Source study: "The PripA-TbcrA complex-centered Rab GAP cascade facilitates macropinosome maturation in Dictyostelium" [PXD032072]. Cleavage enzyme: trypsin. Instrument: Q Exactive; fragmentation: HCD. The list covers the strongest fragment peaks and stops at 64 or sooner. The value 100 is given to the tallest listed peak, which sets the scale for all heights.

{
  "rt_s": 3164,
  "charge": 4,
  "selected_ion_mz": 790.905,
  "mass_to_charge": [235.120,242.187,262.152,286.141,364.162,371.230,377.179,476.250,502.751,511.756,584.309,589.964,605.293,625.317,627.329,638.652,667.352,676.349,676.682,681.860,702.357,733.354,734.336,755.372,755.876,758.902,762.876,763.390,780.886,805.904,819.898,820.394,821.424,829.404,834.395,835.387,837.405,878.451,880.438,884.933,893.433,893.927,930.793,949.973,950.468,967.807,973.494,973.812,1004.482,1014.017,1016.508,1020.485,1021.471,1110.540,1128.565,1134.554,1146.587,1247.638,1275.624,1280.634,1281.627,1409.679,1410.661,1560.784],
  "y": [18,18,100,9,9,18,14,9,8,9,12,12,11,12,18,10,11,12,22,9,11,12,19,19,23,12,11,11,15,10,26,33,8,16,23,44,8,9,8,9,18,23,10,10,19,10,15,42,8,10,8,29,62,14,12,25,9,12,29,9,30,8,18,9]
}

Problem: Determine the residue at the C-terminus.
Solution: Arginine, R.

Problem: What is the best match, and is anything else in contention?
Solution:
#1 IKELESSRPVETFPHEFLWTEEVN[Deamidated]SR 0.99

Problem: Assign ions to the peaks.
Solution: 235.120 internal PH; 242.187 b2; 262.152 y2; 364.162 internal PHE; 371.230 b3; 377.179 y3; 476.250 y4; 584.309 b15^3; 605.293 y5; 627.329 b16^3; 676.349 b17^3; 676.682 b17^3+i; 734.336 y6; 758.902 b13^2; 835.387 y7; 930.793 y23^3; 973.812 y24^3; 1014.017 b17^2; 1016.508 y25^3; 1021.471 y8; 1134.554 y9; 1281.627 y10; 1410.661 y11